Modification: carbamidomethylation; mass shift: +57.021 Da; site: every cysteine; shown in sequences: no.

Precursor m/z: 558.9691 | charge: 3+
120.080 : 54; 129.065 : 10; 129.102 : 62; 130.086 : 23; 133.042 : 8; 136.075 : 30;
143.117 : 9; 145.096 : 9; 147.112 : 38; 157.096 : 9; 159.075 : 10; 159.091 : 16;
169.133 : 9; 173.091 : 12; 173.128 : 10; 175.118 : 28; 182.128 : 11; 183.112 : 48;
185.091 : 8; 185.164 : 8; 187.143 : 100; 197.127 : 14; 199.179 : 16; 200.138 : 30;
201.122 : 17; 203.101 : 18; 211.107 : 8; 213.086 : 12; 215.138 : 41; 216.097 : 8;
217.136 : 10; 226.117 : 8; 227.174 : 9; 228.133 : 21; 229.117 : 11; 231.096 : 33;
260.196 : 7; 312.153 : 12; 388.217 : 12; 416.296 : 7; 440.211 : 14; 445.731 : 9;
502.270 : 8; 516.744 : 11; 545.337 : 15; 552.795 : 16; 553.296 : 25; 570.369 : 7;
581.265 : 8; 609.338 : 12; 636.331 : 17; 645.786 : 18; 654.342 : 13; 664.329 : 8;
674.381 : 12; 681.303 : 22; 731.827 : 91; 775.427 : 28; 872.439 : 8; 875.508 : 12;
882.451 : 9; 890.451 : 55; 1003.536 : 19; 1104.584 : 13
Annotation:
y1-H2O: 129.102
y7: 890.451
y1: 147.112
a2: 200.138
y6: 775.427
y1-NH3: 130.086
b2: 228.133
y8: 1003.536
y9^2+: 552.795
y4: 545.337
b4-H2O: 440.211
b6-H2O: 654.342
y9: 1104.584
y10^2+: 609.338
b3-NH3: 312.153
y6^2+: 388.217
y5: 674.381
y7^2+: 445.731
b8-H2O: 882.451
y8^2+: 502.270
y7-H2O: 872.439
b2-NH3: 211.107
y3: 416.296
y2: 260.196
Top hit: QVTELTIDTEERLK, probability 99%
Calculated monoisotopic mass: 1673.8836 Da | Precursor mass error: +1.1 ppm | Matched intensity: 36% | Bond coverage: 11 of 13 | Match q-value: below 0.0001 | Protein match: Eukaryotic translation initiation factor 4 gamma, 1a (EIF4G1, A0A671UT41) | Position in protein: 910-923 | Taxon: Sparus aurata

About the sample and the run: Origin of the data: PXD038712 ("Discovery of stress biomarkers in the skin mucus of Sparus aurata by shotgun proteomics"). Sample organism: Sparus aurata. The sample: material: skin mucus; treatment: hypoxia. The digestion used trypsin. Source instrument: Q Exactive.